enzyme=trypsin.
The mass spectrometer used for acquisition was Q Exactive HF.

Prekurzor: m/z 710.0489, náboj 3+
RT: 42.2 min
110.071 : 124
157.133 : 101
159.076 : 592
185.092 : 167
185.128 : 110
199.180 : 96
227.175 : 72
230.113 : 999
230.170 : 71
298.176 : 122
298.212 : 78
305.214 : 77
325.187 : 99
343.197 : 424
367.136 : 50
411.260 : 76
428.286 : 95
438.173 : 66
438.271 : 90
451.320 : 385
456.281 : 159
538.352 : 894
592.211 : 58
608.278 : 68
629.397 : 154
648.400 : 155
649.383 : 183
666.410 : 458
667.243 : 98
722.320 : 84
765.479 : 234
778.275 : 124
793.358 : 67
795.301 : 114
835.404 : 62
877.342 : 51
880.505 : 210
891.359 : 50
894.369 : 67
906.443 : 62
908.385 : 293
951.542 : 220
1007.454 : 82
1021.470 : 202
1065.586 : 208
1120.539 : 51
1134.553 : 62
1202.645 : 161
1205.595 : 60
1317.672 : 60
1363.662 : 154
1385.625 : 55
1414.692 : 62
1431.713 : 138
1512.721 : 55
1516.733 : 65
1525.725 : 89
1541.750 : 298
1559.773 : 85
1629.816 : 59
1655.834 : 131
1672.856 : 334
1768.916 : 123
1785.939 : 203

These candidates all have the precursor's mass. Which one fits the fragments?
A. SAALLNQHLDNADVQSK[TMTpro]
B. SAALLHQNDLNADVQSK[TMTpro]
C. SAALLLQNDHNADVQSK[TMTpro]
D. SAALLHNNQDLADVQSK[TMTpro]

C, which is SAALLLQNDHNADVQSK[TMTpro]. Count of matched b and y ions: 14 for A, 14 for B, 18 for C and 13 for D.

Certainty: 99%
Peak labels:
ion	m/z
immonium H	110.07
int(AL-CO)	157.13
b_2	159.08
int(AL)	185.13
int(LL-CO)	199.18
int(LL)	227.18
b_3	230.11
int(ALL)	298.21
whole tag	305.21
b_4-H2O	325.19
b_4	343.20
int(NDH)	367.14
a_5	428.29
int(DHNA)	438.17
b_5-H2O	438.27
y_1	451.32
b_5	456.28
y_2	538.35
y_3-H2O	648.40
y_3-NH3	649.38
y_3	666.41
y_4	765.48
y_5	880.51
y_6	951.54
y_7	1065.59
y_8	1202.65
y_9	1317.67
b_13	1363.66
y_10-NH3	1414.69
y_10	1431.71
y_11-H2O	1541.75
y_11	1559.77
y_12-NH3	1655.83
y_12	1672.86
y_13-NH3	1768.92
y_13	1785.94